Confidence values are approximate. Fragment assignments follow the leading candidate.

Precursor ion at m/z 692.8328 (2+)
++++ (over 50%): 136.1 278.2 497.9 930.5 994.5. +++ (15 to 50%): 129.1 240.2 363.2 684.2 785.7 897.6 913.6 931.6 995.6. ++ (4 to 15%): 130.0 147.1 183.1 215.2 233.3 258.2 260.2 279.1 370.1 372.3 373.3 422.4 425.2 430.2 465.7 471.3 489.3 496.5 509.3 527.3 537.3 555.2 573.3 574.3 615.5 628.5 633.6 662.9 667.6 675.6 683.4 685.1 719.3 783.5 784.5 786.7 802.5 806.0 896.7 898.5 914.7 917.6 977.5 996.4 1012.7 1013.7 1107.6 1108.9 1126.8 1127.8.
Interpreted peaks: 147.1 = y1 +K, 422.4 = y3 +FQ, 537.3 = y4 +D, 783.5 = y6 +VM[+15.9949], 897.6 = y7 +N, 994.5 = y8 +P, 497.9 = y8²⁺, 1107.6 = y9 +L, 278.2 = b3 +GGY, 129.1 = y1-H2O, 258.2 = y2-NH3, 977.5 = y8-NH3, 260.2 = b3-H2O, 683.4 = b7-H2O, 363.2 = a4, 136.1 = Imm-Y, 898.5 = y7 M+1, 995.6 = y8 M+1
Proposed sequence: GGYLPNVM[+15.9949]DFQK
Probability: 99%
Modifications: oxidation on M8 | Chemical formula: C62H93N15O19S | Mass error: +1.3 ppm | Backbone bonds with an ion: 7 of 11 | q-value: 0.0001 | Protein match: Uncharacterized protein (TGME49_225020, S8G5Q1) | Protein positions: 790-801 | Measured neutral mass: 1383.651 Da | Residues the ladder does not order: G1-Y3, V7-M8, F10-Q11

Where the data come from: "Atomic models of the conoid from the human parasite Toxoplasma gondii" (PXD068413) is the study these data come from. The sample derives from Toxoplasma gondii. Digestion: trypsin. Measured on Orbitrap Eclipse. Fragment masses are of low resolution, good to about 0.5 m/z.